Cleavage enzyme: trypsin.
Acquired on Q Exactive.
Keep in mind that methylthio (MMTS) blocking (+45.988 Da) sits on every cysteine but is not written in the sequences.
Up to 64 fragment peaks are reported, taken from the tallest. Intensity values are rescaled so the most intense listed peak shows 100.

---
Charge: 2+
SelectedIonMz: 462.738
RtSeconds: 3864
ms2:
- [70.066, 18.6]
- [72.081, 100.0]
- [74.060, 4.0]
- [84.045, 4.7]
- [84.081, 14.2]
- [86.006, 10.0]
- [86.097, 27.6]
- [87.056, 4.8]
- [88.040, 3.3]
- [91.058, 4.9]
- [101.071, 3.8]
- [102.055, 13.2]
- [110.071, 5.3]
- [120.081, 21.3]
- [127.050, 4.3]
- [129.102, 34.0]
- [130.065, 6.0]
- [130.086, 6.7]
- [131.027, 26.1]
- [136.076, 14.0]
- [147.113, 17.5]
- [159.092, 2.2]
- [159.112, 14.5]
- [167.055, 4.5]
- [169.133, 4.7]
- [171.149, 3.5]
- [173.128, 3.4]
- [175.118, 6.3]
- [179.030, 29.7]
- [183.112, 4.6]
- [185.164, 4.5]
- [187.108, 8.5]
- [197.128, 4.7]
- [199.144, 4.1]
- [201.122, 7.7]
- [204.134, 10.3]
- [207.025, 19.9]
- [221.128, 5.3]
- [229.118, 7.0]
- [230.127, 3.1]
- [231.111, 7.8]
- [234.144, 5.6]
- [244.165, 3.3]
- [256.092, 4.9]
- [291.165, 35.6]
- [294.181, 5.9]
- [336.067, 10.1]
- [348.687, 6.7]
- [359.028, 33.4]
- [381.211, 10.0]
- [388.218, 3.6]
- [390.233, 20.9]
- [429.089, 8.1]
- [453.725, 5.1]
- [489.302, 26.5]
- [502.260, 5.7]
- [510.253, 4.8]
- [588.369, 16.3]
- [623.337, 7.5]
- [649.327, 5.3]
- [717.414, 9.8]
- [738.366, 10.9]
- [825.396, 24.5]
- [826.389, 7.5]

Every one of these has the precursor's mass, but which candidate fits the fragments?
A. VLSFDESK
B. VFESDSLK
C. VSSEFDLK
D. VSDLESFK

The peptide is VSDLESFK (D). The counts of b and y ions that match are 3 for A, 2 for B, 4 for C and 8 for D.

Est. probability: 99%
What each peak is: 147.113 = y1 | 294.181 = y2 | 381.211 = y3 | 510.253 = y4 | 623.337 = y5 | 738.366 = y6 | 825.396 = y7 | 187.108 = b2 | 129.102 = y1-H2O | 130.086 = y1-NH3 | 159.112 = a2 | 453.725 = precursor-H2O++ | 72.081 = imm. V | 84.045 = imm. E-H2O | 84.081 = imm. K-NH3 | 86.097 = imm. L/I | 88.040 = imm. D | 102.055 = imm. E | 120.081 = imm. F
Apparently also in the isolation window: GCEVVVSGK, 2+, precursor 462.22. Ions: 204.134 = y2 | 207.025 = b2 | 291.165 = y3 | 336.067 = b3 | 390.233 = y4 | 489.302 = y5 | 588.369 = y6 | 717.414 = y7